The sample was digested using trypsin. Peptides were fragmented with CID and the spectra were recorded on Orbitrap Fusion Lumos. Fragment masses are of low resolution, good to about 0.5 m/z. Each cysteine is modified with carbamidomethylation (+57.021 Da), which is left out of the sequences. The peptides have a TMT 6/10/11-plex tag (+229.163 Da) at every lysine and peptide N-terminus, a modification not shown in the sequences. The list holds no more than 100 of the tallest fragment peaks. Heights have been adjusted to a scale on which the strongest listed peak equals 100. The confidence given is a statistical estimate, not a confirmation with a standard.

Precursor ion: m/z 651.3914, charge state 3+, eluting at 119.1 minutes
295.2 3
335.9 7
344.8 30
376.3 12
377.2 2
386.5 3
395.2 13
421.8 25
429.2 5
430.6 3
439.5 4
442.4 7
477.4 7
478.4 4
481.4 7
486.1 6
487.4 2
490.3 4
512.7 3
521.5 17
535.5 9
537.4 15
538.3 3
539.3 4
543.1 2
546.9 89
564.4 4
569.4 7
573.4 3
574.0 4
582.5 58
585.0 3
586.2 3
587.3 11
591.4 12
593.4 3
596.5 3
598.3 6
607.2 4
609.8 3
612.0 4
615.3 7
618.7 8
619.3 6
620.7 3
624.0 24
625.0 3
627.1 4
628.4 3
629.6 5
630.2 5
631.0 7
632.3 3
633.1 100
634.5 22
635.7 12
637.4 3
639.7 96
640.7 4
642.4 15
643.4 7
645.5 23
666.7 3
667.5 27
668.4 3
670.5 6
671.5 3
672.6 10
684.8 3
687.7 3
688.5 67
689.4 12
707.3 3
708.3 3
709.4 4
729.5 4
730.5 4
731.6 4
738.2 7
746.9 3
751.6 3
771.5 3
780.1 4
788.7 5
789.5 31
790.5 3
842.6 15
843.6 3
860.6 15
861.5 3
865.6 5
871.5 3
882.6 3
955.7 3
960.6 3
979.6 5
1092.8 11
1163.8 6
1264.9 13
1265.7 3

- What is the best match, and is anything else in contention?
  VLPQPTNLATPNTK - 99%

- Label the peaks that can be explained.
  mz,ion
633.1,b10^2+
546.9,b8^2+
688.5,y4
582.5,b9^2+
789.5,y5
344.8,y4^2+
667.5,b4
624.0,b10-18^2+
645.5,precursor-18^3+
634.5,y10-18^2+
860.6,y6
842.6,y6-18
395.2,y5^2+
1264.9,b10
376.3,y1
689.4,y4 13C
591.4,y3
1092.8,b8
672.6,b11-18^2+
535.5,y8-18^2+
442.4,b2
477.4,y2
1163.8,b9
670.5,y4-18
865.6,b6
979.6,b7
1265.7,b10 13C
790.5,y5 13C
771.5,y5-18
861.5,y6 13C
668.4,b4 13C
377.2,y1 13C
487.4,y7^2+

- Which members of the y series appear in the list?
  y1, y2, y3, y4, y5, y6 and y7.

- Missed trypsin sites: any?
  No missed sites.